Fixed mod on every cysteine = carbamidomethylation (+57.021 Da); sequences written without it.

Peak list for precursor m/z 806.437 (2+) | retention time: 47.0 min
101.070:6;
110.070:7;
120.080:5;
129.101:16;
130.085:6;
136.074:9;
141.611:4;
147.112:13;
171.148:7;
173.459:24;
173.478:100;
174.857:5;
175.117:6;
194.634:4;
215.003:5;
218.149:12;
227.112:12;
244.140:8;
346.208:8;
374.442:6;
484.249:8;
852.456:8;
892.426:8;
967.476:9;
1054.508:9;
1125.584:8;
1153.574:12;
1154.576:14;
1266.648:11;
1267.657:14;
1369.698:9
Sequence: SRPPVISDDSVLQAK (0.99)
Modifications: none
Theoretical neutral mass: 1610.8628 Da
Explained intensity: 47%
Measured neutral mass: 1610.859 Da
Identified fragments:
imm Q: 101.070
y1-H2O: 129.101
y1-NH3: 130.085
y1: 147.112
y2: 218.149
b2-NH3: 227.112
b2: 244.140
y3: 346.208
b9++: 484.249
b8: 852.456
b9: 967.476
b10: 1054.508
a11: 1125.584
b11: 1153.574
b11 iso1: 1154.576
b12: 1266.648
b12 iso1: 1267.657

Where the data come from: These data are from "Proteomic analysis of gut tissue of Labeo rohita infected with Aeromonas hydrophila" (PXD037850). Sample source (organism): Labeo rohita. The sample: material: intestine tissue; treatment: vehicle (PBS injection); time: 48 hours post infection. The digesting enzyme was trypsin. Instrument used: Orbitrap Fusion. Fragmentation used: HCD.